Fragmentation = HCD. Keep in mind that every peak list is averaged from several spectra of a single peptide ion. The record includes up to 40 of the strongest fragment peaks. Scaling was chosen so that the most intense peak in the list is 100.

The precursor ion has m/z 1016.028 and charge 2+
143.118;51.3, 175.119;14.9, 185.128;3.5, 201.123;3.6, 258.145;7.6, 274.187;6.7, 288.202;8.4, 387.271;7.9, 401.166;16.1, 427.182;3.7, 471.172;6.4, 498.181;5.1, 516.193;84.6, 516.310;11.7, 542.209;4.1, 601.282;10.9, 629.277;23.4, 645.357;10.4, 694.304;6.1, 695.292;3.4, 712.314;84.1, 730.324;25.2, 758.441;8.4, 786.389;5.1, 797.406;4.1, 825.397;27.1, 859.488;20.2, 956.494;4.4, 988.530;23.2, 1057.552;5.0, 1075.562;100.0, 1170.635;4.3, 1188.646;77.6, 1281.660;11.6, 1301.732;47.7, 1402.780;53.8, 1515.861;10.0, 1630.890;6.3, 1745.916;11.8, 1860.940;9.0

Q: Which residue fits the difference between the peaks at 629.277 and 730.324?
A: The residue mass of threonine (T) is 101.048, which matches the gap of 101.047.

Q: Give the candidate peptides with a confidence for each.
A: (cam)-IDDDLTLLSETLEEVLR (prob. 0.95)

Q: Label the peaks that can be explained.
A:
143.118  a1
175.119  y1
201.123  int. LS
258.145  a2
288.202  y2
387.271  y3
401.166  b3
498.181  b4-H2O
516.193  b4
516.310  y4
601.282  a5
629.277  b5
645.357  y5
712.314  b6-H2O
730.324  b6
758.441  y6
825.397  b7-H2O
859.488  y7
956.494  b8
988.530  y8
1057.552  y9-H2O
1075.562  y9
1170.635  y10-H2O
1188.646  y10
1301.732  y11
1402.780  y12
1515.861  y13
1630.890  y14
1745.916  y15
1860.940  y16

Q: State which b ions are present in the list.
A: b3, b4, b5, b6 and b8.

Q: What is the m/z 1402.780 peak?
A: The peak at m/z 1402.780 is the ion y12, which here means the last 12 residues (TLLSETLEEVLR), charge 1+.

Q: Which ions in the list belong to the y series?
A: y1, y2, y3, y4, y5, y6, y7, y8, y9, y10, y11, y12, y13, y14, y15 and y16.